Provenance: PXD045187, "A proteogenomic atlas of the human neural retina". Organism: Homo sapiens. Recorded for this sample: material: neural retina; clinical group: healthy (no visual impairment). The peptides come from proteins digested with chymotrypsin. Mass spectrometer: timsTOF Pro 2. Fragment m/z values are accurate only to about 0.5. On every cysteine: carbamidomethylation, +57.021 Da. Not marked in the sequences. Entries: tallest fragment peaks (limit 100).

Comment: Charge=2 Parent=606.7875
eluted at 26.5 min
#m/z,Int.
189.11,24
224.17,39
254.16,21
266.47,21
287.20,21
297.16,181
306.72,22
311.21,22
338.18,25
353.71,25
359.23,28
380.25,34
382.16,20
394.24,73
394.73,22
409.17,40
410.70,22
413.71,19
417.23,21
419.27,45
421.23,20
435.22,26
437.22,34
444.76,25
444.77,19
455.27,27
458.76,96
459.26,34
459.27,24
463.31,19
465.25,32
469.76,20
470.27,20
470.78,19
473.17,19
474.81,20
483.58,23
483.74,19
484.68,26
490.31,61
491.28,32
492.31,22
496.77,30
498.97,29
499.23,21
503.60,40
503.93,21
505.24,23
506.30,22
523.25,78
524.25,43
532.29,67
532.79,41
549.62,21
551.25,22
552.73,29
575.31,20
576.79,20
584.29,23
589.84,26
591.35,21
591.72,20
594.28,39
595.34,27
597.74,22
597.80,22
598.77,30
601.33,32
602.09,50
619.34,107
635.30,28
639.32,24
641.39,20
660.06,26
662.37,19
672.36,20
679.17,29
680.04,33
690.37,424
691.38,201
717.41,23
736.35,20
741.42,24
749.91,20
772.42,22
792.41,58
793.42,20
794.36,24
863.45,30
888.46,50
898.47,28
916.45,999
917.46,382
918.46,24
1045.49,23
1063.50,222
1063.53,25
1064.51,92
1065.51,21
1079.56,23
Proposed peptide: APIHAEAPEFM
How sure: 99%
Modifications: none | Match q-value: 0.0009 | From protein: ATP synthase F(1) complex subunit beta, mitochondrial (ATP5F1B, P06576) | Termini: one end was not made by the enzyme | Order not fixed by the main ion series: A1-H4, P8-E9
Marked peaks:
b9: 916.45
b7: 690.37
b9 13C: 917.46
b10: 1063.50
b7 13C: 691.38
y2: 297.16
b6: 619.34
b9^2+: 458.76
y4: 523.25
b5: 490.31
b4: 419.27
y5: 594.28
b6-18: 601.33
b9-18: 898.47
y7: 794.36
y4-18: 505.24
b10-18: 1045.49
a3: 254.16
b7-18: 672.36